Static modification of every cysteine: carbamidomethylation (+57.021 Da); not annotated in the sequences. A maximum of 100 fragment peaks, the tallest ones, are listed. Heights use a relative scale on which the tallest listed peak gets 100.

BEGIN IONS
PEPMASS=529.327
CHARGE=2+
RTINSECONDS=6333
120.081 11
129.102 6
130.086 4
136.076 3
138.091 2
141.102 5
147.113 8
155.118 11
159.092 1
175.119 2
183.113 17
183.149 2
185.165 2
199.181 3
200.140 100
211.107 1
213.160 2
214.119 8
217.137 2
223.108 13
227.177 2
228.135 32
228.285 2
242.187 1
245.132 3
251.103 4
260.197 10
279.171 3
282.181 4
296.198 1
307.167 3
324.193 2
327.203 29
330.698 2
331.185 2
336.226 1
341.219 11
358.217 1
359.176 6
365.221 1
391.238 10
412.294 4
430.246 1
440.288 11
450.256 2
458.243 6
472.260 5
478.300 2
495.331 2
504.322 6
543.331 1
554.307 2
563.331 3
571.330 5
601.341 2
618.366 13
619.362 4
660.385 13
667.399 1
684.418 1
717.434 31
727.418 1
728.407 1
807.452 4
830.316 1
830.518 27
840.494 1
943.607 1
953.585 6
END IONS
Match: NLIVNLMLK (firm)
Mods: none
Calculated mass: 1056.6365 Da
Matched intensity: 71%
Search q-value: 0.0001
From protein: Exportin-2 (A0A8R2ANK0)
Protein positions: 95-103
Organism: Bombyx mori
Neutral mass: 1056.639 Da
Peak labels: a2 at 200.140, b2 at 228.135, y6 at 717.434, internal-IVN at 327.203, y7 at 830.518, y5 at 618.366, b4 at 440.288, b3 at 341.219, y3 at 391.238, y2 at 260.197, internal-VN at 214.119, y1 at 147.113, y4 at 504.322, internal-NLM at 359.176, internal-VNLM at 458.243, y1-H2O at 129.102, internal-NLML at 472.260, a4 at 412.294, y1-NH3 at 130.086, internal-LI-CO at 199.181, internal-LM at 245.132, internal-IV-CO at 185.165, internal-IV at 213.160, internal-LM-CO at 217.137, b3-NH3 at 324.193, y5-NH3 at 601.341, internal-LI at 227.177, b2-NH3 at 211.107, internal-LML at 358.217, y2-H2O at 242.187, y8 at 943.607

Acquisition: The specimen is from Bombyx mori. Recorded for this sample: material: whole animal; time: egg, freshly laid (white); stage: egg. Proteolytic enzyme: trypsin. Tandem mass spectra were obtained on Orbitrap Exploris 480 by means of HCD fragmentation.